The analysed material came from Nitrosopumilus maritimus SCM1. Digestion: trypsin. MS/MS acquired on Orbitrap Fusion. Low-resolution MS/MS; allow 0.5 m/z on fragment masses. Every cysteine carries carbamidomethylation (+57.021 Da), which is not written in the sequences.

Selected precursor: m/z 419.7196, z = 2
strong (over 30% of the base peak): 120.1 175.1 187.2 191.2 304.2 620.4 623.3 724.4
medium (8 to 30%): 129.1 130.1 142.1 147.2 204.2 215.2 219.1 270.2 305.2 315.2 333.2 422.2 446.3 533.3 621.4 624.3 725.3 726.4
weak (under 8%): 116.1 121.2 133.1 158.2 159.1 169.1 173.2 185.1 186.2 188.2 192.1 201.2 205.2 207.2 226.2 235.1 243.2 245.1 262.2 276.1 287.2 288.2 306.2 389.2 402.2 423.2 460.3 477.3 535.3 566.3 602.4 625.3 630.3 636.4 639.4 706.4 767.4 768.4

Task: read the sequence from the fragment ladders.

The precursor sits at m/z 419.7196 with charge 2+, so the neutral mass is 837.425 Da.

y ions: C-terminus first, starting mass water plus a proton (19.018):
y1 147.2: +128.2 = K/Q
y2 204.2: +57.0 = G
y3 333.2: +129.0 = E
y4 446.3: +113.1 = L/I
y5 533.3: +87.0 = S
y6 620.4: +87.1 = S
y7 767.4: +147.0 = F
Gap from the last y ion to MH+: 71.0 = A

Match: AFSSLEGK, calculated mass 837.423 Da. The masses do not tell L from I or K from Q, so that choice is not read from the ladders.

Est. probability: 0.99
Interpreted peaks:
imm. F	120.1
y1-H2O	129.1
y1	147.2
y2-H2O	186.2
y2-NH3	187.2
a2	191.2
b2-H2O	201.2
y2	204.2
b2	219.1
b3-H2O	288.2
y3-H2O	315.2
y3	333.2
y4	446.3
y5	533.3
y6-H2O	602.4
y6	620.4
y6 M+1	621.4
y7	767.4